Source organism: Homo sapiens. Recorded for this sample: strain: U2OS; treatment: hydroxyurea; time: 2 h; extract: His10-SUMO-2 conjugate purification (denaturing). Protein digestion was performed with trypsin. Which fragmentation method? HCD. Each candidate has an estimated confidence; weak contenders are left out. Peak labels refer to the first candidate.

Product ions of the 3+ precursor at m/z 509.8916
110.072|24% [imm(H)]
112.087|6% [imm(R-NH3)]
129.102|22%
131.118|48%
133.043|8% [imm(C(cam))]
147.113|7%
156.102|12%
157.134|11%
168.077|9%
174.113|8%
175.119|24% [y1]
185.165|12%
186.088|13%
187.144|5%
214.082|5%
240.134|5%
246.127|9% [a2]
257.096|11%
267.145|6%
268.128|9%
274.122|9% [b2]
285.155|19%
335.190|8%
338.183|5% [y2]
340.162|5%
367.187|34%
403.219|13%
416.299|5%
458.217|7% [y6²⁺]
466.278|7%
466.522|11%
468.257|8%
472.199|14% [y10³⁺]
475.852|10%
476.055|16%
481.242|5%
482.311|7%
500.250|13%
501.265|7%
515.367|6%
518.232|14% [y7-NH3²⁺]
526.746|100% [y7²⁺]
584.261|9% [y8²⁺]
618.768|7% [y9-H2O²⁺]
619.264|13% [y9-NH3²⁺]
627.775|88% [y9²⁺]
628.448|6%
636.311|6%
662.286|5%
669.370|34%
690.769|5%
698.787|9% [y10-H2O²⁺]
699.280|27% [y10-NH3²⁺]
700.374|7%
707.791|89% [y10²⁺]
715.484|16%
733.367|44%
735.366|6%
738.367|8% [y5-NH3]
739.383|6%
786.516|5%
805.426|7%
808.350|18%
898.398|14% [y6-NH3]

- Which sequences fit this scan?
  {"LC[Carbamidomethyl]SDHC[Carbamidomethyl]FNRYR": 0.99}